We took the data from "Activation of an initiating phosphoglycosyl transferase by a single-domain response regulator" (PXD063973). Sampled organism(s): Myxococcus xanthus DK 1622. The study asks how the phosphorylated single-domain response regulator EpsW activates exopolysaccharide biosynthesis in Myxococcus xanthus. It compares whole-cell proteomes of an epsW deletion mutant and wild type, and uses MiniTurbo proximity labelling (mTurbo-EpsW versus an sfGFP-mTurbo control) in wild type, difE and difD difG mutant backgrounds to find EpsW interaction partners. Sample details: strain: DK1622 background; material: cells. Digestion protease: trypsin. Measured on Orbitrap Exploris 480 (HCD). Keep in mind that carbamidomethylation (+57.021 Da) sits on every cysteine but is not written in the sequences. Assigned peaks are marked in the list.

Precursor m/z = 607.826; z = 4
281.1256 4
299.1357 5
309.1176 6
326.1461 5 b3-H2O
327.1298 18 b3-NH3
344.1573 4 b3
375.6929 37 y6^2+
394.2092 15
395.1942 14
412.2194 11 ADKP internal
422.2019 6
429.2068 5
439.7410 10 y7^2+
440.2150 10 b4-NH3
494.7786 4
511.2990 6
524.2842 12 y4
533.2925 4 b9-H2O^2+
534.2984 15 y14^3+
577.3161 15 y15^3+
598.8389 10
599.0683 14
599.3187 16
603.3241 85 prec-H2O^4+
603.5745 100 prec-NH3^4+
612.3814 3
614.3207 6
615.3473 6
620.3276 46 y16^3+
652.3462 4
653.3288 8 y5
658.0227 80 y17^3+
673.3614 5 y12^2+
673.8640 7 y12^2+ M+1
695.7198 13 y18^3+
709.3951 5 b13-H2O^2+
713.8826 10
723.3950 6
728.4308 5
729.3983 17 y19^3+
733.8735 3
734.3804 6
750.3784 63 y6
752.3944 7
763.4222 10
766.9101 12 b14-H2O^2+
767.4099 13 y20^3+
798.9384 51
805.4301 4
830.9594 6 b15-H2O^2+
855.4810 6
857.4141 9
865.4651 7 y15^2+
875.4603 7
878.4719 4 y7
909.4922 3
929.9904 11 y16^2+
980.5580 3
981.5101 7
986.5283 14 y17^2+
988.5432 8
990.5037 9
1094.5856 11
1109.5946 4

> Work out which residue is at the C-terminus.
R (arginine).

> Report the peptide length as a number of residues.
Its length is 21 residues.

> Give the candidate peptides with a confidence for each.
QNTIIEEVRPLAADKPESYVR
Match confidence: high

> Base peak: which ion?
The peak at m/z 603.5745 is the ion prec-NH3^4+, which here means the whole peptide after loss of ammonia.